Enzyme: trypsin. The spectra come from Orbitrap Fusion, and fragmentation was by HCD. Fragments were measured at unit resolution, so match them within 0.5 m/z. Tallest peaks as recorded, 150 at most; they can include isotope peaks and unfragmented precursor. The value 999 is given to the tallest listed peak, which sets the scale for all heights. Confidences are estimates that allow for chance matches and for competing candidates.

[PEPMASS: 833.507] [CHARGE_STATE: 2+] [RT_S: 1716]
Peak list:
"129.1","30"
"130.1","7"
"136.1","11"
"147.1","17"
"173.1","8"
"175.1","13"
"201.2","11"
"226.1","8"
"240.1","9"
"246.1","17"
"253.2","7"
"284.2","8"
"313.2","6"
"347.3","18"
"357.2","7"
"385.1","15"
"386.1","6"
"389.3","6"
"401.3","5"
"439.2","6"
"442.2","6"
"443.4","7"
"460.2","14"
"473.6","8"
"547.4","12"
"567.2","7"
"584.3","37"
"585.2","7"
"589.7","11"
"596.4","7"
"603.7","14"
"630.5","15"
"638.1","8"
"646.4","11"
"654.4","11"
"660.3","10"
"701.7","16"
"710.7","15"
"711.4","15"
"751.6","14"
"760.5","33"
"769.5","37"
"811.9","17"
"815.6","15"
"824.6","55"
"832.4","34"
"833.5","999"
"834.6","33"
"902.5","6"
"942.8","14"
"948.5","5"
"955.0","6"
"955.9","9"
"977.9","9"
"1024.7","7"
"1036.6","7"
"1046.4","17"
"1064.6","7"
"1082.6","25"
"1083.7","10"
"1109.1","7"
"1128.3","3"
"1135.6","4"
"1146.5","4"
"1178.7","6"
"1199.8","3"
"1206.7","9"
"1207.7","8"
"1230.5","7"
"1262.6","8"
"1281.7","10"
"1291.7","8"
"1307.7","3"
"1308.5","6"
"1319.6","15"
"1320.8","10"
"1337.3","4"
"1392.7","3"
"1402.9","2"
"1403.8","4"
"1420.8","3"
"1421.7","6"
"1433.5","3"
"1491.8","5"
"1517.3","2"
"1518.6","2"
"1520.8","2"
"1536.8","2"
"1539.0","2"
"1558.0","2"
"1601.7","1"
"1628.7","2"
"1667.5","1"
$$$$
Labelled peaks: y1 at 147.1; y2 at 246.1; y3 at 347.3; y4 at 460.2; y6 at 630.5; y11 at 1082.6; y13 at 1281.7; b3 at 385.1; b5 at 584.3; b10 at 1036.6; b11^2 at 547.4; b12 at 1206.7; b13 at 1319.6; b13^2 at 660.3; b14 at 1420.8; b15^2 at 760.5; y1-H2O at 129.1; y4-H2O at 442.2; y11-H2O at 1064.6; b2-NH3 at 253.2; b4-NH3 at 439.2; b5-NH3 at 567.2; b14-H2O at 1402.9; b14-NH3 at 1403.8; a3 at 357.2; a12 at 1178.7; a13 at 1291.7; a14 at 1392.7; precursor-H2O^2 at 824.6; b3+i at 386.1; b5+i at 585.2; y11+i at 1083.7; b12+i at 1207.7; b13+i at 1320.8
Proposed peptide: LRDAKPQGGIGLLTVK
Match confidence: secure, 99%
Other candidates: none in contention
Modifications: none; Calculated mass: 1664.9937 Da; Share of listed intensity explained: 23%; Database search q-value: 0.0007; Precursor neutral mass: 1664.999 Da; Order not fixed by the main ion series: L1-D3, A4-K5, P6-I10